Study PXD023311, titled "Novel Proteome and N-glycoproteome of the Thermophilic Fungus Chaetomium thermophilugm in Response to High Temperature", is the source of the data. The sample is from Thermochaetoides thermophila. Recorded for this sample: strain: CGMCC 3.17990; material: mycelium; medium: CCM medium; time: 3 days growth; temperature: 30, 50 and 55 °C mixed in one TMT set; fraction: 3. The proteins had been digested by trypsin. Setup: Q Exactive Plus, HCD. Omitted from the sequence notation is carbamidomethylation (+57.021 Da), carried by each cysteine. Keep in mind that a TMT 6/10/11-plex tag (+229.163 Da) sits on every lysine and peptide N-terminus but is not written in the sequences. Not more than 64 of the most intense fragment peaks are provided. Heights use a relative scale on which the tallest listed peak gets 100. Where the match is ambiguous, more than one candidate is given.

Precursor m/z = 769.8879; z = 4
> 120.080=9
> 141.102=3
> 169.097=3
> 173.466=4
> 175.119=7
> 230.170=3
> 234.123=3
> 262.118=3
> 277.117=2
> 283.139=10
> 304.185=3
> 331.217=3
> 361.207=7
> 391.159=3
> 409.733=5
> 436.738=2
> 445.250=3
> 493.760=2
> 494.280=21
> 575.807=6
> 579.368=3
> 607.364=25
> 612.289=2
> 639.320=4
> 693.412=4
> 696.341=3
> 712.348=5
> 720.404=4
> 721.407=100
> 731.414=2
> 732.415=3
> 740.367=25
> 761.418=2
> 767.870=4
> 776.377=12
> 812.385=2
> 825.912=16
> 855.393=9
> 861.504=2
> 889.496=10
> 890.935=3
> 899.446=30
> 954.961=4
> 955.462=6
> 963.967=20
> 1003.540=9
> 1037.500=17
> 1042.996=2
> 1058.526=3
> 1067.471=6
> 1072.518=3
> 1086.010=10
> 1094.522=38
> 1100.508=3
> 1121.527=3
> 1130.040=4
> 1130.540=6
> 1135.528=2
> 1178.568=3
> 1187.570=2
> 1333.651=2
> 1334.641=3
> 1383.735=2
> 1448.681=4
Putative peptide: TYINPANFEFVQTVRPDDTPTHER (firm)
Elemental formula: C134[13C]4H207N36[15N]O43; Explained intensity: 85%; Bond coverage: 18 of 23; Source protein: ATP-dependent RNA helicase (CTHT_0033080, G0S5I5); Protein's organism: Chaetomium thermophilum; Measured neutral mass: 3075.522 Da
Ions assigned: 175.119 -> y1, 639.320 -> y5, 740.367 -> y6, 855.393 -> y7, 1067.471 -> y9, 612.289 -> y10^2, 712.348 -> y12^2, 776.377 -> y13^2, 825.912 -> y14^2, 899.446 -> y15^2, 963.967 -> y16^2, 1037.500 -> y17^2, 1094.522 -> y18^2, 1130.040 -> y19^2, 1178.568 -> y20^2, 331.217 -> b1, 494.280 -> b2, 607.364 -> b3, 721.407 -> b4, 889.496 -> b6, 1003.540 -> b7, 767.870 -> y13-NH3^2, 890.935 -> y15-NH3^2, 954.961 -> y16-H2O^2, 955.462 -> y16-NH3^2, 1086.010 -> y18-NH3^2, 1121.527 -> y19-NH3^2, 579.368 -> a3, 693.412 -> a4, 861.504 -> a6, 141.102 -> int PA-CO, 169.097 -> int PA, 234.123 -> int NF-CO, 262.118 -> int NF, 277.117 -> int FE, 283.139 -> int NPA, 391.159 -> int NFE, 120.080 -> imm. F, 230.170 -> cleaved tag, 1130.540 -> y19^2 iso1